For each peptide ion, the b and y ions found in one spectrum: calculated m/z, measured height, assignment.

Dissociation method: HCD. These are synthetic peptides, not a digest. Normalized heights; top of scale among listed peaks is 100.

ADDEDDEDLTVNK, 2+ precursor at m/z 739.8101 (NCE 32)
147.113: 19 "y1"
187.071: 58 "b2"
261.156: 100 "y2"
302.098: 67 "b3"
360.224: 50 "y3"
431.141: 11 "b4"
461.272: 73 "y4"
546.168: 7 "b5"
574.356: 32 "y5"
661.195: 5 "b6"
689.383: 34 "y6"
790.237: 3 "b7"
818.425: 29 "y7"
905.264: 7 "b8"
933.452: 43 "y8"
1018.348: 2 "b9"
1048.479: 73 "y9"
1177.522: 21 "y10"
1292.549: 21 "y11"
1407.576: 3 "y12"

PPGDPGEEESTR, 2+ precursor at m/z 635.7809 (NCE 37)
175.119: 5 "y1"
195.113: 2 "b2"
252.134: 2 "b3"
363.199: 6 "y3"
367.161: 30 "b4"
452.704: 14 "y8 2+"
492.241: 6 "y4"
510.217: 2 "y9 2+"
587.255: 17 "y11 2+"
621.284: 8 "y5"
750.326: 4 "y6"
779.321: 1 "b8"
807.348: 11 "y7"
904.401: 100 "y8"
1019.428: 4 "y9"
1076.449: 11 "y10"
1173.502: 12 "y11"

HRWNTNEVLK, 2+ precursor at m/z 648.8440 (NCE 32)
147.113: 27 "y1"
260.197: 30 "y2"
294.167: 7 "b2"
359.265: 7 "y3"
405.194: 11 "b6 2+"
469.715: 100 "b7 2+"
519.249: 40 "b8 2+"
575.791: 10 "b9 2+"
580.315: 1 "y9 2+"
594.290: 3 "b4"
695.337: 2 "b5"
703.398: 1 "y6"
809.380: 6 "b6"
938.423: 38 "b7"
1003.521: 5 "y8"
1037.491: 29 "b8"
1150.575: 14 "b9"